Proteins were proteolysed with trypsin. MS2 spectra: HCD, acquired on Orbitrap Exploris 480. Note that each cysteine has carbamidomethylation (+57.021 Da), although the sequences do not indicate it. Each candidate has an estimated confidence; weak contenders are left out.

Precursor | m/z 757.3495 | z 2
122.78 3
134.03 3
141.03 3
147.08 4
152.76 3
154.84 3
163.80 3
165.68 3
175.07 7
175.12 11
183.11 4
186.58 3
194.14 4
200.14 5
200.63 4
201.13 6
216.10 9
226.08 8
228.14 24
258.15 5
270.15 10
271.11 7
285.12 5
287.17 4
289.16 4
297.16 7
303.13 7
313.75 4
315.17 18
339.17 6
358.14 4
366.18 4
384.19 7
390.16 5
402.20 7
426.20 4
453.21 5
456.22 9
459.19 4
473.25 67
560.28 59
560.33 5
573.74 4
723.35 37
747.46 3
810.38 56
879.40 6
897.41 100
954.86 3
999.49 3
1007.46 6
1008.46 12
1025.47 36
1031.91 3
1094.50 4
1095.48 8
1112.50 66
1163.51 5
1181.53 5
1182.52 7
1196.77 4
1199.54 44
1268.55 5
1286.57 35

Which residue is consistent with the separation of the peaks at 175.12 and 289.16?
The step is 114.04; asparagine (N) has residue mass 114.04 and matches it.

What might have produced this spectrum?
1. GGLSSSQSSYSPSNR (confidence 99%)

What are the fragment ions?
y1 = 175.12, y2 = 289.16, y4 = 473.25, y5 = 560.28, y6 = 723.35, y7 = 810.38, y8 = 897.41, y9 = 1025.47, y10 = 1112.50, y11 = 1199.54, y12 = 1286.57, b3 = 228.14, b4 = 315.17, b5 = 402.20, y4-NH3 = 456.22, y8-H2O = 879.40, y9-H2O = 1007.46, y10-H2O = 1094.50, y10-NH3 = 1095.48, y11-H2O = 1181.53, y12-H2O = 1268.55, b4-H2O = 297.16, b5-H2O = 384.19, a3 = 200.14, a4 = 287.17, int. SS-CO = 147.08, int. SS = 175.07, int. LS-H2O = 183.11, int. LS = 201.13, int. SQ = 216.10, int. GLS = 258.15, int. SSQ-H2O = 285.12, int. SSQ = 303.13, int. SSSQ = 390.16